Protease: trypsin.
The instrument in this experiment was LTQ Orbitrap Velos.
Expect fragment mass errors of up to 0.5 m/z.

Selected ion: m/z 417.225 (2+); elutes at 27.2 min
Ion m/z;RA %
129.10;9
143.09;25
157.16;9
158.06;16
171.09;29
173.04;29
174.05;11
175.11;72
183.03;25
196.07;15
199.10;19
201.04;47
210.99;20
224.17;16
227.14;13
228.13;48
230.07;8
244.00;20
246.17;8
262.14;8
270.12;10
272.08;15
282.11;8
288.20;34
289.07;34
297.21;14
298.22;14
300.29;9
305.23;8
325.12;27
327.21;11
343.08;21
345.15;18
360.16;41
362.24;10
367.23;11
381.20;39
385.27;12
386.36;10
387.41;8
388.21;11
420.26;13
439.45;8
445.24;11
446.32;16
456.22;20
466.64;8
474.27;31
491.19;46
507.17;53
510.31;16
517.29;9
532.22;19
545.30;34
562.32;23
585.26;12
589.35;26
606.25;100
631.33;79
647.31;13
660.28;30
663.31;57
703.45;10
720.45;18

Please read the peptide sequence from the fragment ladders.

A precursor at m/z 417.225 with charge 2+ means a neutral mass of 832.435 Da.

y series, read from the C-terminus, starting from water plus a proton (19.018):
y1 175.11: +156.09 = R
y(n) 289.07: +113.96 = a mass that would fit N, or G + G
y(n) 360.16: +71.09 = A
y(n) 491.19: +131.03 = M
y(n) 562.32: +71.13 = A
y(n) 663.31: +100.99 = T
Mass difference, last y ion to MH+: 170.13 = a gap consistent with A + V, or G + L/I

b series read N-terminus first; origin at a proton (1.007):
b2 171.09: +170.08 = a gap consistent with A + V, or G + L/I
b(n) 474.27: +303.18 = a gap consistent with F + R, or M(+15.99) + R
b(n) 545.30: +71.03 = A
Final b -> MH+ less water: 270.13 = a gap consistent with N + R

These singly charged ions give only part of the sequence: <170.08>TAMA<113.96>R.

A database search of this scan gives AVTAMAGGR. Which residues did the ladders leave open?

170.08 Da is AV, whose residues add up to 170.106.
113.96 Da is GG, whose residues add up to 114.043.
The whole peptide comes to 832.423 Da, against 832.435 measured.

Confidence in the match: 90%
Marked peaks:
ion	m/z
y1	175.11
y7	663.31
y5	491.19
y4	360.16
b6	545.30
y3	289.07
b5	474.27
b2	171.09
a2	143.09
y6	562.32
b5-H2O	456.22
y1-NH3	158.06
b3 or y3-NH3	272.08
y5 2+	246.17
y6 2+	282.11